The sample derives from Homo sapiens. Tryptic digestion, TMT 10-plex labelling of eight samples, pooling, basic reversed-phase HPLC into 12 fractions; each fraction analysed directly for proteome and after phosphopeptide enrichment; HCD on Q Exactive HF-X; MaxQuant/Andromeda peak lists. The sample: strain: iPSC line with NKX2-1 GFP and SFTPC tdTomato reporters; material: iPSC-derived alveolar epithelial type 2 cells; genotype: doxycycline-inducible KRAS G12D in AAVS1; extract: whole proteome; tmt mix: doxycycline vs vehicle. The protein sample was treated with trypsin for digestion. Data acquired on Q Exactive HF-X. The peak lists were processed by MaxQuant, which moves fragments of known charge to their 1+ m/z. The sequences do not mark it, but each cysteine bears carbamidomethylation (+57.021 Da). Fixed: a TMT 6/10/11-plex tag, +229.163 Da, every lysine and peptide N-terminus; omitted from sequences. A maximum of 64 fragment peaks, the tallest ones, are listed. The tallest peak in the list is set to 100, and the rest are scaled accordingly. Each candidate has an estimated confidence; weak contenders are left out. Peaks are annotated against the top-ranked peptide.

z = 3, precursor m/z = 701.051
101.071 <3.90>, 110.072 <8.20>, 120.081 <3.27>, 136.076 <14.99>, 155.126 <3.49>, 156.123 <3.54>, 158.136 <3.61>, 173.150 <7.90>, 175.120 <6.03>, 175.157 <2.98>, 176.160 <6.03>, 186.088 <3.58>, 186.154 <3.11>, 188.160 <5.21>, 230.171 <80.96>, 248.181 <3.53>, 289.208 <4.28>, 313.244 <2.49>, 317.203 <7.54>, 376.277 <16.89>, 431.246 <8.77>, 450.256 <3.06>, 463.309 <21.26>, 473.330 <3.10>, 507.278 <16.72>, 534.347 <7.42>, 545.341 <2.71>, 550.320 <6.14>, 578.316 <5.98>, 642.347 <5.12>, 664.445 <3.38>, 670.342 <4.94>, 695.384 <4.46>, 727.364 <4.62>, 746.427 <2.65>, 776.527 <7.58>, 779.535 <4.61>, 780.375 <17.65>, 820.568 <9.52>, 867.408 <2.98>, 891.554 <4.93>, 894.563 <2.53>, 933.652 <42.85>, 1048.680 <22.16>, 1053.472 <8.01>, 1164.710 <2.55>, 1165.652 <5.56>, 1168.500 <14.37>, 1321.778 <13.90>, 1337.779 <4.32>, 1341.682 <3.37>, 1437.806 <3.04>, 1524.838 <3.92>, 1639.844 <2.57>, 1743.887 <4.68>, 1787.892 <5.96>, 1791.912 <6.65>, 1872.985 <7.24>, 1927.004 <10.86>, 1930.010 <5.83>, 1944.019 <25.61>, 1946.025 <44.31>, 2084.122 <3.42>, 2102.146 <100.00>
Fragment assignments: immonium F 120.08, tag ion 230.17, a1 289.21, b1 317.20, y1 376.28, b2 431.25, y2 463.31, a3 550.32, b3 578.32, parent-NH3 3+ 695.38, b5 780.38, y3 820.57, b6 867.41, y4 933.65, y5 1048.68, b8 1053.47, b9 1168.50, y8 1321.78
Candidate sequences:
1. SNFSN(+0.98)SADDIKSK [0.98]
PTMs: deamidation on N5; Elemental formula: C82[13C]12H152N19[15N]3O31; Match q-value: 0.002; Neutral mass: 2100.131 Da; Order taken from the database: S4-N5, A7-D8